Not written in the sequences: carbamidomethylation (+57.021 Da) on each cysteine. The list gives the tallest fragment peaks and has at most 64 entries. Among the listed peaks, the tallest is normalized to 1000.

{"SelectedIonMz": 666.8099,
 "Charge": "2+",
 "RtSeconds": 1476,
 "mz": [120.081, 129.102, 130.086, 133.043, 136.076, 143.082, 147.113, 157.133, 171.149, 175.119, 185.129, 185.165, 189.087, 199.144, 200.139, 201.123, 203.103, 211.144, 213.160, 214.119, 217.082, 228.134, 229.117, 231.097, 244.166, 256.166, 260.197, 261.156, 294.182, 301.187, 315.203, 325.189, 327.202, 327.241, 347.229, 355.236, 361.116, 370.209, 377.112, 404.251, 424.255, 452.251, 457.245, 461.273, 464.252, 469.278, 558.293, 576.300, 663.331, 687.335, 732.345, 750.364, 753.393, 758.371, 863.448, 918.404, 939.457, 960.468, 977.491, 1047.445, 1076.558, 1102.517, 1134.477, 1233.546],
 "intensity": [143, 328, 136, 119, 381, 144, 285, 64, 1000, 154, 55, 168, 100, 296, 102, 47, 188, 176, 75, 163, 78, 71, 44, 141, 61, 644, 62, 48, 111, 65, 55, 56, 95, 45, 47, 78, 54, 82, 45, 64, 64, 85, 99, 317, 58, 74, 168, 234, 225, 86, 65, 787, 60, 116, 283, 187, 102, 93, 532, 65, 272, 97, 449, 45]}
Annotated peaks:
y1 147.113
y2 294.182
y3 457.245
y4 558.293
y5 687.335
y6 758.371
y7 918.404
y8 1047.445
y9 1134.477
y10 1233.546
b2 199.144
y1-H2O 129.102
y1-NH3 130.086
a2 171.149
internal ECA 361.116
internal SEC 377.112
Imm-F 120.081
Imm-C(cam) 133.043
Imm-Y 136.076
Putative peptide: VVSECAETYFK, 99%
PTMs: only the fixed ones | Formula: C59H89N13O20S | Calculated mass: 1331.6068 Da | Error: -1.1 ppm | Matched intensity: 39% | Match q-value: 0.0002 | Organism: Gallus gallus | Residues the ladder does not order: none

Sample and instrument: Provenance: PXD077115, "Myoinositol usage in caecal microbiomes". This one is from Gallus gallus. Sample details: material: enrichment culture cell pellet from caecal digesta; treatment: 13C-labelled myo-inositol, 1 mM; dose: 1 mM; time: 8 hour incubation; medium: anaerobic minimal medium, 39 °C. Digestion of the proteins employed trypsin. Mass spectrometer: Q Exactive HF. Fragmentation method: HCD.